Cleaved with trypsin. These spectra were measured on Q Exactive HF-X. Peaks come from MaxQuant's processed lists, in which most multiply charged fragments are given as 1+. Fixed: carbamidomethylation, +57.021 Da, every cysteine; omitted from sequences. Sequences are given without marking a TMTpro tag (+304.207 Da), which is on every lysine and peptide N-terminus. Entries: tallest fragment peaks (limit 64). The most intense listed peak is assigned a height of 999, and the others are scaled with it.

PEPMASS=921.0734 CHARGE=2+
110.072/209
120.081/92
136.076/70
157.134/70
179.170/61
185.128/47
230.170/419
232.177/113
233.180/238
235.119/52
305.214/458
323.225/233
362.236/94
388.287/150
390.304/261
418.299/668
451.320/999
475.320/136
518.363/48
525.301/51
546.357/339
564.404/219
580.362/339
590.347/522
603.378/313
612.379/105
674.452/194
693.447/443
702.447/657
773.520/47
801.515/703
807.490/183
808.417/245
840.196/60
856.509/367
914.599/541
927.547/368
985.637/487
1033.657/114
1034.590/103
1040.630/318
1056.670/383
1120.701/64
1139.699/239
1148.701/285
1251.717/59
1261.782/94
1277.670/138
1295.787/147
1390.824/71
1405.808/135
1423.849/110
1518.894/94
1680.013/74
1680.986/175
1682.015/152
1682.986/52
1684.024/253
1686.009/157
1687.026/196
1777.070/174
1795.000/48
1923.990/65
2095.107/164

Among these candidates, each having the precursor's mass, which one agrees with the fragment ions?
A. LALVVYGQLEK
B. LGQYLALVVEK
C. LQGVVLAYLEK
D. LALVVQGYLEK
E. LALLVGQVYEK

The answer is C.

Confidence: very strong
Labelled peaks: 136.08 [imm Y], 157.13 [internal LA-CO], 185.13 [internal LA], 305.21 [tag ion], 390.30 [a1], 418.30 [b1], 451.32 [y1], 518.36 [a2], 546.36 [b2], 580.36 [y2], 603.38 [b3], 674.45 [a4], 693.45 [y3], 702.45 [b4], 773.52 [a5], 801.52 [b5], 856.51 [y4], 914.60 [b6], 927.55 [y5], 985.64 [b7], 1040.63 [y6], 1120.70 [a8], 1139.70 [y7], 1148.70 [b8], 1261.78 [b9], 1295.79 [y9], 1390.82 [b10], 1423.85 [y10]